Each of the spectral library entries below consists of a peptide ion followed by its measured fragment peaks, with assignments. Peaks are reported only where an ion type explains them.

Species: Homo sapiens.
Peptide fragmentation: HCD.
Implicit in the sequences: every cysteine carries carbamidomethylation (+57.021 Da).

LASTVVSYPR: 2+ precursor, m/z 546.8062
[
'136.076': 58 <Imm-Y>
'157.133': 373 <a2>
'159.077': 25 <int AS>
'171.076': 37 <int ST-18>
'175.119': 54 <y1>
'185.128': 269 <b2>
'189.087': 33 <int ST>
'255.145': 183 <y2-17>
'272.169': 98 <y2>
'355.197': 74 <b4-18>
'418.210': 34 <y3-17>
'435.235': 134 <y3>
'522.267': 531 <y4>
'621.336': 1000 <y5>
'720.406': 291 <y6>
'821.451': 92 <b8>
'908.484': 406 <y8>
'979.518': 70 <y9>
]
How sure: 99%

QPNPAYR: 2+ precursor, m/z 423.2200
[
'112.088': 26 <Imm-R-17>
'136.077': 55 <Imm-Y>
'169.097': 27 <int PA>
'175.120': 319 <y1>
'208.109': 541 <b2-18>
'209.093': 166 <b2-17>
'212.104': 39 <int PN>
'253.642': 154 <y4^2>
'321.158': 38 <y2-17>
'322.153': 138 <b3-18>
'323.136': 359 <b3-17>
'338.185': 298 <y2>
'409.223': 206 <y3>
'414.214': 908 <precursor-18^2>
'489.249': 89 <y4-17>
'490.245': 96 <b5-18>
'506.276': 1000 <y4>
'603.293': 136 <y5-17>
'620.319': 610 <y5>
'653.306': 41 <b6-18>
'671.320': 29 <b6>
'717.374': 95 <y6>
]
How sure: 99%

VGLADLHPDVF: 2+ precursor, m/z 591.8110
[
'110.072': 274 <Imm-H>
'120.081': 581 <Imm-F>
'129.102': 162 <a2>
'157.097': 477 <b2>
'166.086': 565 <y1>
'213.087': 271 <int PD>
'251.150': 168 <int LH>
'270.181': 392 <b3>
'312.155': 366 <int PDV>
'366.177': 323 <int DLH>
'437.214': 604 <int ADLH>
'477.234': 652 <y4>
'596.282': 172 <y5-18>
'614.294': 243 <y5>
'706.388': 240 <b7>
'727.377': 354 <y6>
'842.403': 467 <y7>
'913.441': 1000 <y8>
'918.468': 479 <b9>
'1017.530': 171 <b10>
'1026.522': 280 <y9>
'1083.546': 970 <y10>
]
How sure: 99%

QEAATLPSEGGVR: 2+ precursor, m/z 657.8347
[
'175.119': 54 <y1>
'230.113': 90 <a2>
'240.097': 100 <b2-18>
'241.081': 68 <b2-17>
'258.109': 117 <b2>
'311.135': 85 <b3-18>
'312.118': 131 <b3-17>
'329.145': 108 <b3>
'351.182': 62 <y7^2>
'382.172': 76 <b4-18>
'383.154': 58 <b4-17>
'388.231': 86 <y4>
'483.218': 49 <b5-18>
'484.202': 82 <b5-17>
'596.300': 52 <b6-18>
'648.830': 332 <precursor-18^2>
'701.357': 1000 <y7>
'814.441': 203 <y8>
'915.490': 259 <y9>
'986.528': 168 <y10>
'1057.563': 307 <y11>
]
How sure: 99%

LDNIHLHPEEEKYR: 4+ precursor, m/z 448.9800
[
'110.072': 248 <Imm-H>
'136.076': 169 <Imm-Y>
'201.124': 175 <a2>
'230.078': 235 <int DN>
'251.151': 259 <int IH>
'446.560': 221 <y10^3>
'475.734': 1000 <y7^2>
'522.270': 211 <y12^3>
'522.605': 243 <y12^3+i>
'544.266': 173 <y8^2>
'560.611': 863 <y13^3>
'593.308': 192 <b5>
'600.805': 146 <y9^2>
'669.338': 455 <y10^2>
'669.838': 463 <y10^2+i>
'724.365': 324 <y5>
'725.874': 173 <y11^2>
'853.404': 232 <y6>
'950.457': 551 <y7>
'1087.518': 159 <y8>
]
How sure: 99%

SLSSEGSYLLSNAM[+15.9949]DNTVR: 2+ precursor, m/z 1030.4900
[
'173.129': 176 <a2>
'175.119': 166 <y1>
'201.124': 146 <b2>
'288.155': 78 <b3>
'375.236': 85 <y3>
'486.225': 96 <b5-18>
'489.279': 204 <y4>
'604.307': 117 <y5>
'630.268': 81 <b7-18>
'687.342': 61 <y6-64>
'751.338': 188 <y6>
'793.339': 127 <b8-18>
'811.346': 61 <b8>
'822.378': 224 <y7>
'906.417': 142 <b9-18>
'924.432': 71 <b9>
'936.421': 348 <y8>
'959.453': 399 <y9-64>
'1023.453': 1000 <y9>
'1072.540': 316 <y10-64>
'1136.539': 687 <y10>
'1185.624': 211 <y11-64>
'1249.623': 431 <y11>
'1412.686': 171 <y12>
'1492.742': 62 <y14-64>
'1499.712': 68 <y13>
'1556.743': 200 <y14>
]
How sure: 90%